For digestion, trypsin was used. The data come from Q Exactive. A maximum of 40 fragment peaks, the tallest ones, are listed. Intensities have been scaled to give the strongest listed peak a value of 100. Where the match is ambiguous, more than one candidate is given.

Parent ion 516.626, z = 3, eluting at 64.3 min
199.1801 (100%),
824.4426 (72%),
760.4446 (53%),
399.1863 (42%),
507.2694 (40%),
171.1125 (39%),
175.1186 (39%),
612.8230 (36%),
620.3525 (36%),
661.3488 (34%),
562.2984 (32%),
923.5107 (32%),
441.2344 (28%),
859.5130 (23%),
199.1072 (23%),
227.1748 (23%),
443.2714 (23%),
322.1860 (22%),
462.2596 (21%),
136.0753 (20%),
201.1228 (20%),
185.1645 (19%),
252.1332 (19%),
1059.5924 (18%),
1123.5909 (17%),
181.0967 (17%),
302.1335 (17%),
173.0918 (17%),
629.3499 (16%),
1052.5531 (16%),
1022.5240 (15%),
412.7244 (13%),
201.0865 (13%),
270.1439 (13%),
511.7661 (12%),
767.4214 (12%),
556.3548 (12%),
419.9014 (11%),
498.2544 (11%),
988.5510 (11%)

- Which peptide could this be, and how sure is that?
  1) LLPTAEVGFLGM(+15.99)KR	firm, 99%

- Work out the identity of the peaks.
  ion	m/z
internal-LG	171.11
internal-TA	173.09
y1	175.12
internal-PT-H2O	181.10
internal-PT	199.11
a2	199.18
internal-AE	201.09
b2	227.17
internal-PTA-H2O	252.13
internal-PTA	270.14
internal-TAE	302.13
internal-PTAE	399.19
y7²⁺	412.72
y12³⁺	441.23
y4-CH4SO	443.27
y8²⁺	462.26
internal-PTAEV	498.25
y4	507.27
y5-CH4SO	556.35
y10²⁺	562.30
y11²⁺	612.82
y5	620.35
y12-CH4SO²⁺	629.35
y12²⁺	661.35
y7-CH4SO	760.44
y6	767.42
y7	824.44
y8-CH4SO	859.51
y8	923.51
y9-CH4SO	988.55
y9	1052.55
y10-CH4SO	1059.59
y10	1123.59